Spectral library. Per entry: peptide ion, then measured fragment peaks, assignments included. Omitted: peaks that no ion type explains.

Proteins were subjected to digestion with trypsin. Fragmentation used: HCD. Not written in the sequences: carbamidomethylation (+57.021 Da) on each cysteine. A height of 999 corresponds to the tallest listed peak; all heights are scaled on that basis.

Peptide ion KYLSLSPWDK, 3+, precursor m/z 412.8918
129.102 [619] y1-H2O+ / 130.086 [215] y1-NH3+ / 136.076 [999] imm Y /
147.113 [450] y1+ / 159.092 [140] imm W / 262.140 [286] y2+ /
273.140 [183] y4++ / 294.181 [402] b5-H2O++ / 364.186 [42] int YLS /
387.238 [112] b3-H2O+ / 399.166 [199] int PWD / 405.249 [90] b3+ /
448.219 [318] y3+ / 474.271 [307] b4-H2O+ / 492.283 [144] b4+ /
545.272 [508] y4+ / 577.372 [85] a5+ / 587.354 [80] b5-H2O+ /
605.367 [186] b5+ / 632.301 [40] y5+
Assignment confidence: firm, 99%